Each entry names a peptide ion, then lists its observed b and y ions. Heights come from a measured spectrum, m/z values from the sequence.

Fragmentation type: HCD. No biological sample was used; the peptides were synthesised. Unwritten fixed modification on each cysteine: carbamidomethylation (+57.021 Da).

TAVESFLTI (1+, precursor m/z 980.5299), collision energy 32
173.092 : 100% [b2]
233.150 : 28% [y2]
272.160 : 77% [b3]
346.234 : 6% [y3]
401.203 : 48% [b4]
488.235 : 89% [b5]
635.304 : 31% [b6]
748.388 : 12% [b7]

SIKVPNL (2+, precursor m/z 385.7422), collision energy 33
132.102 : 26% [y1]
201.123 : 14% [b2]
246.145 : 14% [y2]
329.218 : 18% [b3]
343.198 : 75% [y3]
428.287 : 100% [b4]
442.266 : 7% [y4]
525.340 : 8% [b5]
570.361 : 19% [y5]
639.382 : 4% [b6]

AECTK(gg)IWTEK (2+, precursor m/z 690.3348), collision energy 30
147.113 : 25% [y1]
201.087 : 47% [b2]
276.155 : 25% [y2]
361.118 : 28% [b3]
377.203 : 64% [y3]
459.756 : 2% [y6 2+]
462.165 : 3% [b4]
510.280 : 6% [y7 2+]
552.761 : 2% [b8 2+]
563.282 : 99% [y4]
590.295 : 100% [y8 2+]
654.816 : 11% [y9 2+]
676.366 : 71% [y5]
704.303 : 15% [b5]
817.387 : 18% [b6]
918.504 : 53% [y6]
1003.467 : 10% [b7]
1019.552 : 72% [y7]
1104.514 : 4% [b8]
1179.583 : 62% [y8]
1233.557 : 5% [b9]

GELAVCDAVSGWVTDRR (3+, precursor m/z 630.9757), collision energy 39
166.114 : 6% [y2 2+]
175.119 : 66% [y1]
187.071 : 86% [b2]
300.155 : 56% [b3]
331.220 : 68% [y2]
371.193 : 15% [b4]
416.725 : 3% [y6 2+]
445.236 : 5% [y7 2+]
446.247 : 3% [y3]
488.752 : 19% [y8 2+]
538.286 : 10% [y9 2+]
547.295 : 5% [y4]
573.804 : 100% [y10 2+]
631.318 : 50% [y11 2+]
711.333 : 78% [y12 2+]
760.867 : 52% [y13 2+]
796.386 : 59% [y14 2+]
852.928 : 17% [y15 2+]
889.464 : 5% [y7]
976.496 : 7% [y8]
1146.601 : 2% [y10]

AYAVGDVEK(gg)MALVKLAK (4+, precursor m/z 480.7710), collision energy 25
147.113 : 2% [y1]
218.150 : 1% [y2]
235.108 : 21% [b2]
306.145 : 5% [b3]
331.234 : 2% [y3]
405.213 : 1% [b4]
448.607 : 5% [y11 3+]
459.329 : 2% [y4]
486.950 : 2% [y12 3+]
505.957 : 9% [y13 3+]
538.980 : 19% [y14 3+]
558.352 : 4% [y9 2+]
562.659 : 22% [y15 3+]
577.262 : 1% [b6]
617.013 : 4% [y16 3+]
622.873 : 7% [y10 2+]
671.481 : 3% [y6]
672.408 : 7% [y11 2+]
729.921 : 8% [y12 2+]
742.519 : 4% [y7]
758.432 : 100% [y13 2+]
807.966 : 12% [y14 2+]
843.485 : 2% [y15 2+]
873.559 : 2% [y8]

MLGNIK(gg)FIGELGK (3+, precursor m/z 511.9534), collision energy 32
147.113 : 7% [y1]
204.134 : 29% [y2]
245.132 : 19% [b2]
302.153 : 3% [b3]
308.687 : 1% [y6 2+]
317.218 : 31% [y3]
416.196 : 13% [b4]
446.261 : 10% [y4]
503.282 : 100% [y5]
529.280 : 12% [b5]
559.832 : 12% [y9 2+]
616.366 : 44% [y6]
616.854 : 5% [y10 2+]
645.364 : 11% [y11 2+]
701.906 : 6% [y12 2+]
763.435 : 64% [y7]
771.418 : 5% [b6]
918.487 : 5% [b7]
1005.573 : 18% [y8]
1118.657 : 2% [y9]

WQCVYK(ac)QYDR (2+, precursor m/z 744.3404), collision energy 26
175.119 : 6% [y1]
290.146 : 4% [y2]
315.145 : 31% [b2]
453.209 : 8% [y3]
457.722 : 2% [y6 2+]
475.176 : 12% [b3]
574.244 : 3% [b4]
581.268 : 15% [y4]
587.271 : 5% [y8 2+]
651.301 : 6% [y9 2+]
737.308 : 1% [b5]
751.373 : 19% [y5]
907.413 : 1% [b6]
914.437 : 46% [y6]
1013.505 : 25% [y7]
1173.536 : 100% [y8]
1301.594 : 8% [y9]